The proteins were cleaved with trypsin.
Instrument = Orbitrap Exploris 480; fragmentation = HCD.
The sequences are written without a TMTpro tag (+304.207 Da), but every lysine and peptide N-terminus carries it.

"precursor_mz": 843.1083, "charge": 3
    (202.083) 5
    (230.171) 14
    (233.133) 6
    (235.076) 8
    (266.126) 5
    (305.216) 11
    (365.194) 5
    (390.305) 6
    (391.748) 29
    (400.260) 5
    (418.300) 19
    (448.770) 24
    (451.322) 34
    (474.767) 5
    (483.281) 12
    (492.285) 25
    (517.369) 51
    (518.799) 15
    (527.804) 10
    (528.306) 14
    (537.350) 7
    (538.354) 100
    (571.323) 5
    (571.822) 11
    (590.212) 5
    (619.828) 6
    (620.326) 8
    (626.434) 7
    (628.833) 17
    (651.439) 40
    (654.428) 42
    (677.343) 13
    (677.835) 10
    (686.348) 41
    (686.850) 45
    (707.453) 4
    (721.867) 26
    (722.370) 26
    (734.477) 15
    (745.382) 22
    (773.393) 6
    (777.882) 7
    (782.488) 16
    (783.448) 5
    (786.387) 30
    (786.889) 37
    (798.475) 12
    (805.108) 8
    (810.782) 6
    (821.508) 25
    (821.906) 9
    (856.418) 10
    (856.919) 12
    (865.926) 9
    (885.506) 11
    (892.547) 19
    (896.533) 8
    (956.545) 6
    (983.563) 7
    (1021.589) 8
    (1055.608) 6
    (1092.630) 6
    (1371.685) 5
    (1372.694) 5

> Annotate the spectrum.
451.322 -> y1+; 538.354 -> y2+; 651.439 -> y3+; 798.475 -> y4+; 885.506 -> y5+; 956.545 -> y6+; 418.300 -> b1+; 517.369 -> b2+; 654.428 -> b3+; 782.488 -> b4+; 391.748 -> b4++; 896.533 -> b5+; 448.770 -> b5++; 983.563 -> b6+; 492.285 -> b6++; 527.804 -> b7++; 571.323 -> b8++; 628.833 -> b9++; 1371.685 -> b10+; 686.348 -> b10++; 721.867 -> b11++; 786.387 -> b12++; 821.906 -> b13++; 734.477 -> y4-CH4SO+; 821.508 -> y5-CH4SO+; 892.547 -> y6-CH4SO+; 1021.589 -> y7-CH4SO+; 1092.630 -> y8-CH4SO+; 483.281 -> b6-H2O++; 518.799 -> b7-H2O++; 619.828 -> b9-H2O++; 620.326 -> b9-NH3++; 677.343 -> b10-H2O++; 677.835 -> b10-NH3++; 777.882 -> b12-NH3++; 856.418 -> b14-H2O++; 390.305 -> a1+; 626.434 -> a3+; 202.083 -> NS internal; 235.076 -> SM(ox) internal; 266.126 -> HQ internal; 365.194 -> VHQ internal; 305.216 -> intact tag; 686.850 -> b10++ M+1; 722.370 -> b11++ M+1; 786.889 -> b12++ M+1; 856.919 -> b14-H2O++ M+1; 1372.694 -> b10+ M+1

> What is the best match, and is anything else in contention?
LVHQNSASDDAEASM(ox)ISK
Posterior probability: 0.99

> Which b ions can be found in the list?
b1, b2, b3, b4, b5, b6, b7, b8, b9, b10, b11, b12 and b13.

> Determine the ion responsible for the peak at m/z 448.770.
The ion b5++ gives the peak at m/z 448.770; it corresponds to the first 5 residues (LVHQN), charge 2+.